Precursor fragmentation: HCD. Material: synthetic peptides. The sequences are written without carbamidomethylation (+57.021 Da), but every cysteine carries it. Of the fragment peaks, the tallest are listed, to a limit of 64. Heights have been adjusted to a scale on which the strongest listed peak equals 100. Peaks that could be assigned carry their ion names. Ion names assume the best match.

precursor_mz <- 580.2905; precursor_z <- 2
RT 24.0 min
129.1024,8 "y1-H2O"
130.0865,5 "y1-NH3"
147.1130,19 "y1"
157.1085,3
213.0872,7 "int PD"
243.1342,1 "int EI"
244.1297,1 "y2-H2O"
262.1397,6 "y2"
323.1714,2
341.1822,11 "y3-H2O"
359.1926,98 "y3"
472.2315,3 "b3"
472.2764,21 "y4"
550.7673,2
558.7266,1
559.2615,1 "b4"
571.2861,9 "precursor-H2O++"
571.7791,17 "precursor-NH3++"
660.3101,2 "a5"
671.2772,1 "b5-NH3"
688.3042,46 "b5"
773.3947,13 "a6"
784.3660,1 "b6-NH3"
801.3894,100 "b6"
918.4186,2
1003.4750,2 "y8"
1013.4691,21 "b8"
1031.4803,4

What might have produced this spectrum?
RWESEIPDK - confident

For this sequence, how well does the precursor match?
The computed m/z is 580.2907; the error is therefore -0.4 ppm.

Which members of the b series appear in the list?
b3, b4, b5, b6 and b8.

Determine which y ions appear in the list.
y1, y2, y3, y4 and y8.

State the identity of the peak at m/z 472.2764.
For m/z 472.2764, the assignment is y4: the last 4 residues (IPDK), charge 1+.